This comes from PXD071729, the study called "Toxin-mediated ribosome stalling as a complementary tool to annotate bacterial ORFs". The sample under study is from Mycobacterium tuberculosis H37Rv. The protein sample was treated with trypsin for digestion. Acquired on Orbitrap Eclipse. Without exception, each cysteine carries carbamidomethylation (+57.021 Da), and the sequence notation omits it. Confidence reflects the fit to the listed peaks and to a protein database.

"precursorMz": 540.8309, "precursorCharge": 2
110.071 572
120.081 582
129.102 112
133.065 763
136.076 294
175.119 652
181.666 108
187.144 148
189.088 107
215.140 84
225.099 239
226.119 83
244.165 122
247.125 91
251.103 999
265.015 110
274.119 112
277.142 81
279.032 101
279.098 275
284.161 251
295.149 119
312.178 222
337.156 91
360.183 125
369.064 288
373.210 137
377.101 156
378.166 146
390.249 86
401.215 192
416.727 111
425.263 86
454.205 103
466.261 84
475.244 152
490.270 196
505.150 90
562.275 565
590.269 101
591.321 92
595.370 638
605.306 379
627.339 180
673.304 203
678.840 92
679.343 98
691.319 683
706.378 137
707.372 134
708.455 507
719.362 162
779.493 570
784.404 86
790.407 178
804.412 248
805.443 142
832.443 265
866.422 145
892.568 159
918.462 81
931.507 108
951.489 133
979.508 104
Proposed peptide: STIALGLLHR (confidence 99%)
Mods: none; Error: +2.0 ppm; Intensity explained: 28%; Bonds covered: 7 of 9; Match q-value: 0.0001; Protein: Phosphate acetyltransferase (pta, P9WHP1); Taxon: Mycobacterium tuberculosis; Measured neutral mass: 1079.647 Da; Residues the ladder does not order: S1-T2, G6-L7
Fragment matches: 110.071 H immonium | 175.119 y1 | 189.088 b2 | 284.161 b3-18 | 295.149 y2-17 | 312.178 y2 | 373.210 b4 | 390.249 y7^2 | 425.263 y3 | 595.370 y5 | 708.455 y6 | 779.493 y7 | 892.568 y8
Another precursor seems to contribute: DYVLHRPGAAEFLESYHR (4+, m/z 540.77): 279.098 b2 | 378.166 b3 | 475.244 y3 | 562.275 y4 | 691.319 y5